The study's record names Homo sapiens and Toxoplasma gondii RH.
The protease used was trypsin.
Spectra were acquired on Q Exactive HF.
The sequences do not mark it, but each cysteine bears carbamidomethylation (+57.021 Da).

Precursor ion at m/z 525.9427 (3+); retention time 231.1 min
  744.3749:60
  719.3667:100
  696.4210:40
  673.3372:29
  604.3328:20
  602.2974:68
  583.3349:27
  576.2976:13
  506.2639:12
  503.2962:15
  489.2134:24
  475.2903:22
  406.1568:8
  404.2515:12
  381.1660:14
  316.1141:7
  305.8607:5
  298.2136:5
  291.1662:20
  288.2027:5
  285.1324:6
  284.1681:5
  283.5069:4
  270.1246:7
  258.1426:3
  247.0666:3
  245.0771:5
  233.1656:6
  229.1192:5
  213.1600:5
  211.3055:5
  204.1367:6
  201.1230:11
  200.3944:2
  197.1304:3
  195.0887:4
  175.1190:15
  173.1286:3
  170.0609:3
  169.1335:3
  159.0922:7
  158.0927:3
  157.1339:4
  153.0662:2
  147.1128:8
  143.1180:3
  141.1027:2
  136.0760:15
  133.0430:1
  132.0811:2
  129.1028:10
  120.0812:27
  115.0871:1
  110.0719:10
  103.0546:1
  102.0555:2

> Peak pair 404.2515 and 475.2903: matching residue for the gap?
The gap comes to 71.0388. The residue that fits is alanine (A), residue mass 71.0371.

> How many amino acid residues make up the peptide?
The peptide has 16 residues.

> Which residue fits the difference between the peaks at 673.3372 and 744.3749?
Here the gap is 71.0377, a match for alanine (A) with its residue mass of 71.0371.

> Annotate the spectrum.
- 102.06: imm(E)
- 129.10: y1-H2O
- 147.11: y1
- 173.13: internal LS-CO
- 201.12: internal LS
- 204.14: y2
- 229.12: internal LD
- 245.08: internal DE
- 291.17: y3
- 316.11: internal DEA
- 404.25: y4
- 475.29: y5
- 489.21: b5
- 602.30: b6
- 604.33: y6
- 673.34: b7
- 719.37: y7
- 744.37: b8

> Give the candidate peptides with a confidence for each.
KGDGMLAALDEALSGK
P(correct): 0.99

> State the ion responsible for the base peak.
The ion y7 gives the peak at m/z 719.3667; it corresponds to the last 7 residues (DEALSGK), charge 1+.

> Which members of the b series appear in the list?
b5, b6, b7 and b8.